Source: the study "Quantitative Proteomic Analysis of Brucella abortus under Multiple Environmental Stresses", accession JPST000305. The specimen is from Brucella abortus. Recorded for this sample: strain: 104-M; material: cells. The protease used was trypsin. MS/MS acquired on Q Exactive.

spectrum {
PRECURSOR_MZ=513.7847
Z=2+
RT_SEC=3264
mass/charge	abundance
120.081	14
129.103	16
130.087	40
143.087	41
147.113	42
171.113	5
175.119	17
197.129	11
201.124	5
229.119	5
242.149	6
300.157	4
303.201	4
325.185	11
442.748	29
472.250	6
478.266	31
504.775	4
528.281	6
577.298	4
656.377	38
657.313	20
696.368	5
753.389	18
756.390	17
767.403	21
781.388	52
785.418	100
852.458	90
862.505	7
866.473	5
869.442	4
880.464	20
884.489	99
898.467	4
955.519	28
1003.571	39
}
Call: AAVEALFGVK plus a sodium ion in place of a proton (+21.982 Da), site not determined
Reliability: good, 90%
Source protein: Large ribosomal subunit protein uL23 (rplW, Q57CR0)
Taxon: Brucella abortus
Neutral mass: 1025.555 Da
Explained peaks:
mz,ion
147.11,y1 +K
303.20,y3 +GV
785.42,y7
884.49,y8 +V
442.75,y8^2
955.52,y9 +A
478.27,y9^2
242.15,b3 +AAV
577.30,b6 +E[+21.9819]AL
781.39,b8 +FG
880.46,b9 +V
129.10,y1-H2O
130.09,y1-NH3
767.40,y7-H2O
866.47,y8-H2O
753.39,a8
852.46,a9
504.78,precursor-H2O^2
171.11,int. AV
120.08,immonium F